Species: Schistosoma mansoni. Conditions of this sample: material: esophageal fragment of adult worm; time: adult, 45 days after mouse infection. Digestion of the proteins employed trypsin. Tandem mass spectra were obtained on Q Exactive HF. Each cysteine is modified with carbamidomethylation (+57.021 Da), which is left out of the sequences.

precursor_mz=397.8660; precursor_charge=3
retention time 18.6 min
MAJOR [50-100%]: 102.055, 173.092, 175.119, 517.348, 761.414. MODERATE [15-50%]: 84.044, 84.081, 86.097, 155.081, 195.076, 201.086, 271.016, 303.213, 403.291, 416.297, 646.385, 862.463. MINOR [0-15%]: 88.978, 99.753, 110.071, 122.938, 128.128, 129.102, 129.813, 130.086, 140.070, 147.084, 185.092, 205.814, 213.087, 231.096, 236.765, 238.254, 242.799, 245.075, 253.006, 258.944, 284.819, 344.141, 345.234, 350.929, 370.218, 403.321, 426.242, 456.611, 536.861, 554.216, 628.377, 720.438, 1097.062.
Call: AEETDETLKR (very high, 99%)
Precursor error: -1.4 ppm | Bonds covered: 8 of 9 | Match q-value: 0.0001 | Neutral mass: 1190.576 Da | Residues whose order the peaks leave open: A1-E2
Matched peaks:
  84.044 E-18 immonium
  84.081 K-17 immonium
  86.097 L/I immonium
  102.055 E immonium
  173.092 a2
  175.119 y1
  201.086 b2
  213.087 int. ET-18
  231.096 int. ET
  245.075 int. DE
  303.213 y2
  416.297 y3
  517.348 y4
  628.377 y5-18
  646.385 y5
  761.414 y6
  862.463 y7